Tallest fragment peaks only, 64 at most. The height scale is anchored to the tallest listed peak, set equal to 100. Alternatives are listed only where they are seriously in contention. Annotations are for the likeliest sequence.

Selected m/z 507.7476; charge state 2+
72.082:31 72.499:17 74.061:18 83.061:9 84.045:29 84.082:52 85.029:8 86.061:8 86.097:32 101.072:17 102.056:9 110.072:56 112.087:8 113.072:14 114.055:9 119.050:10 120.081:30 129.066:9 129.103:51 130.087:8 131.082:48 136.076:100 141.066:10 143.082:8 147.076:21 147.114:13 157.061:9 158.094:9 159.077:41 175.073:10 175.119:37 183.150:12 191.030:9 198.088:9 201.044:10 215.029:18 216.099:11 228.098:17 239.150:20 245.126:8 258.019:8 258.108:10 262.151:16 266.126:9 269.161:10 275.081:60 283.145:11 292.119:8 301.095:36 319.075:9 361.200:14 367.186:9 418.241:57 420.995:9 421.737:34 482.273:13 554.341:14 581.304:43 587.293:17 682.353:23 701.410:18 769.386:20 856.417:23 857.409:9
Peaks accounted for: 175.119 (y1), 262.151 (y2), 418.241 (y4), 581.304 (y5), 682.353 (y6), 769.386 (y7), 856.417 (y8), 159.077 (b2), 158.094 (y1-NH3), 245.126 (y2-NH3), 141.066 (b2-H2O), 228.098 (b3-H2O), 131.082 (a2), 72.082 (imm. V), 74.061 (imm. T), 112.087 (imm. R-NH3), 136.076 (imm. Y)
Top hit: ASSSTYGVSR
Reliability: very high, 99%
Molecular formula: C41H67N13O17
Mass error: +2.8 ppm
Backbone bonds with an ion: 7 of 9
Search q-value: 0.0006
Source protein: Putative TonB-dependent siderophore receptor (NITMOv2_3447, A0A0K2GG49)
Residues: 140-149
Organism: Nitrospira moscoviensis
Precursor neutral mass: 1013.481 Da
Stretches of unproven order: A1-S2, G7-V8

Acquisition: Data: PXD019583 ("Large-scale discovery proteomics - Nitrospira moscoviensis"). This one is from Nitrospira moscoviensis. Sample conditions: strain: M-1; genome: NZ_CP011801.1; material: cells; medium: NOB mineral salts medium with nitrite; setting: membrane bioreactor, steady state; extract: membrane protein fraction (DDM solubilised). For digestion, trypsin was used. The mass spectrometer was Q Exactive.